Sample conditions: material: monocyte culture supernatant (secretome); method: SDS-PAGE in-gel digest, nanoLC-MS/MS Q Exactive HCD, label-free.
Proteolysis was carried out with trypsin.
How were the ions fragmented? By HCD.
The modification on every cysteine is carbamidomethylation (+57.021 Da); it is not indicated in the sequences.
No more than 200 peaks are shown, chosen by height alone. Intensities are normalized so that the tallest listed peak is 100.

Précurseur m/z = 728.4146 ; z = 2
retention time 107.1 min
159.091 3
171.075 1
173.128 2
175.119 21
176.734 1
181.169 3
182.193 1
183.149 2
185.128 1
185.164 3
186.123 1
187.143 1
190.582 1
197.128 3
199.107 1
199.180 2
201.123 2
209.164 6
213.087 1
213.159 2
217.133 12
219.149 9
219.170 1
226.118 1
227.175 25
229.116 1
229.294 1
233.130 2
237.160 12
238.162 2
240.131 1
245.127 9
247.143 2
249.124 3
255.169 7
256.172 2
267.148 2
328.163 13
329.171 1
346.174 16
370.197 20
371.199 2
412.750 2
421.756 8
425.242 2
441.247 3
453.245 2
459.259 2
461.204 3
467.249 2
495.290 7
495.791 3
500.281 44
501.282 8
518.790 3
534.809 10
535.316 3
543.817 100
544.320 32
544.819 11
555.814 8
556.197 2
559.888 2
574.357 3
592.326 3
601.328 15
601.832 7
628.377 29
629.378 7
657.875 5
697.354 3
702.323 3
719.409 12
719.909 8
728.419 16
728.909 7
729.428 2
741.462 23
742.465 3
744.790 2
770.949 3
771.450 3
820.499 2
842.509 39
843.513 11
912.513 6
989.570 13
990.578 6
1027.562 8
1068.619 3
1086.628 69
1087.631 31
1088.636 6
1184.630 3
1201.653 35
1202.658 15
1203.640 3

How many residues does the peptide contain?
12 residues.

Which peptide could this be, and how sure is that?
1) [Acetyl]-VLDPFTIKPLDR 99%

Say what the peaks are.
175.119 y1, 500.281 y4, 628.377 y5, 741.462 y6, 842.509 y7, 421.756 y7(2+), 989.570 y8, 495.290 y8(2+), 1086.628 y9, 543.817 y9(2+), 1201.653 y10, 601.328 y10(2+), 657.875 y11(2+), 255.169 b2, 370.197 b3, 467.249 b4, 412.750 y7-H2O(2+), 1068.619 y9-H2O, 534.809 y9-H2O(2+), 1184.630 y10-NH3, 592.326 y10-H2O(2+), 237.160 b2-H2O, 697.354 b6-H2O, 518.790 b9-NH3(2+), 227.175 a2, 719.409 prec-H2O(2+), 201.123 internal LD-CO, 213.087 internal DP, 217.133 internal PF-CO, 229.116 internal LD, 245.127 internal PF, 249.124 internal FT, 328.163 internal PFT-H2O, 346.174 internal PFT, 459.259 internal PFTI, 461.204 internal DPFT, 238.162 b2-H2O isotope, 256.172 b2 isotope, 371.199 b3 isotope, 495.791 y8(2+) isotope, 501.282 y4 isotope, 544.320 y9(2+) isotope, 544.819 y9(2+) 2nd isotope, 601.832 y10(2+) isotope, 629.378 y5 isotope, 719.909 prec-H2O(2+) isotope, 742.465 y6 isotope, 843.513 y7 isotope, 990.578 y8 isotope, 1087.631 y9 isotope, 1088.636 y9 2nd isotope, 1202.658 y10 isotope